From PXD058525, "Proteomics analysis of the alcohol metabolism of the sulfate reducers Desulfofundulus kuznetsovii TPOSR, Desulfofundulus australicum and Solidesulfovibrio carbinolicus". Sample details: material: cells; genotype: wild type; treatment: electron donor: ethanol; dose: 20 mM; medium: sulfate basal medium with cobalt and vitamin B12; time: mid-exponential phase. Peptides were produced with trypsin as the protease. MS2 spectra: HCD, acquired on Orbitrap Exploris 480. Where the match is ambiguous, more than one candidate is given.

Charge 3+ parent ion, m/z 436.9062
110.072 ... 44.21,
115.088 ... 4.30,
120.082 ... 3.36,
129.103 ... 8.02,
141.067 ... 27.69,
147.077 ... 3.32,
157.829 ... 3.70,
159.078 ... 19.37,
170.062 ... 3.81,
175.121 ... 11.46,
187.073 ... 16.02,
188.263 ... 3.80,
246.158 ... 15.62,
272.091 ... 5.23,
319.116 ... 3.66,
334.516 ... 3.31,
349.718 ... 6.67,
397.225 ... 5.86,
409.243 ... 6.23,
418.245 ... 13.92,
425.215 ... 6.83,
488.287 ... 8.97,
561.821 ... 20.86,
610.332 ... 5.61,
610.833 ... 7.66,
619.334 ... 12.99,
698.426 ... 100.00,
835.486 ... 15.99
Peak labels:
110.072,immonium H
159.078,a2+
175.121,y1+
187.073,b2+
246.158,y2+
349.718,y6++
409.243,y7-H2O++
418.245,y7++
425.215,int(SSIH)
488.287,y4+
561.821,y10++
610.332,y11-H2O++
610.833,y11-H2O++ M+1
619.334,y11++
698.426,y6+
835.486,y7+
Hits: {"ADSSIHPLLEAR": "99%"}
Mods: none; Formula: C56H93N17O19; Share of listed intensity explained: 80%; Bond coverage: 7 of 11; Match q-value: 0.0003; Termini: one end was not made by the enzyme; Order not fixed by the main ion series: S3-I5, P7-L8, L9-E10